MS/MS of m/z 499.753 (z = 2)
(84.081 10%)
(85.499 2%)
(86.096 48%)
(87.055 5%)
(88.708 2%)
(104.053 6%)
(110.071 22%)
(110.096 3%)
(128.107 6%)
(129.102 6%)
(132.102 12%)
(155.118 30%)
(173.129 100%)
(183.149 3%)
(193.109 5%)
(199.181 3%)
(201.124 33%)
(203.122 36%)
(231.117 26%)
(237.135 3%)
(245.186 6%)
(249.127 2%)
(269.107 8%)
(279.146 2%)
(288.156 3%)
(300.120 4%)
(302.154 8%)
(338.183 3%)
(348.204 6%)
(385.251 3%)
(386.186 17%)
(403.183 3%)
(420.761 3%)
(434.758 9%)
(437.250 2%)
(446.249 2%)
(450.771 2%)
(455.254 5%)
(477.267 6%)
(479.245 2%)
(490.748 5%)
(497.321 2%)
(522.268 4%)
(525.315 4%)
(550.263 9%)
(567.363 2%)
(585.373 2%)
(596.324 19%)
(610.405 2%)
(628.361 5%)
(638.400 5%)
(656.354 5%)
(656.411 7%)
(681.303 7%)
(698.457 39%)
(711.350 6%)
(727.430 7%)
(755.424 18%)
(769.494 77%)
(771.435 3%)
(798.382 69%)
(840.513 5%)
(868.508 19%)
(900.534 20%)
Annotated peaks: 249.127 y2+ +MV, 386.186 y3+ +H, 596.324 y5+ +PI, 711.350 y6+ +D, 798.382 y7+ +S, 201.124 b2+ +SI, 288.156 b3+ +S, 403.183 b4+ +D, 173.129 a2+, 490.748 prec-H2O++, 269.107 HM internal, 300.120 SDP internal, 348.204 PIH internal, 479.245 PIHM internal, 86.096 imm(L/I), 104.053 imm(M), 110.071 imm(H)
Peptide matches:
#1 SISDPIHMV	confident, 98%
Formula: C43H71N11O14S | Theoretical neutral mass: 997.4903 Da | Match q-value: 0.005 | Protein: Centrosomal protein of 76 kDa (CEP76, Q8TAP6) | Position in protein: 187-195 | Species: Homo sapiens
Likely co-fragmented peptide: VMAPRTVLL, 2+, precursor 500.30. Ions: 132.102 y1+, 231.117 b2+, 245.186 y2+, 302.154 b3+, 656.354 b6+, 698.457 y6+, 755.424 b7+, 769.494 y7+, 868.508 b8+, 900.534 y8+

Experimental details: Sample origin: Homo sapiens. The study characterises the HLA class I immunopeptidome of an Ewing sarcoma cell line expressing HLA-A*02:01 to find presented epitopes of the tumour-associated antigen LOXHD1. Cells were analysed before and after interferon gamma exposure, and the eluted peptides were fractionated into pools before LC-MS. The sample: run type: fraction series; strain: SK-N-MC expressing HLA-A*02:01; material: cells; health: Ewing sarcoma; treatment: interferon gamma; dose: 100 IU/mL; time: 24 h; extract: HLA class I peptides (bb7.2 immunoprecipitation); fraction: 1. No protease digestion was performed before the peptides were measured. Instrument: Orbitrap Fusion (fragmentation by HCD).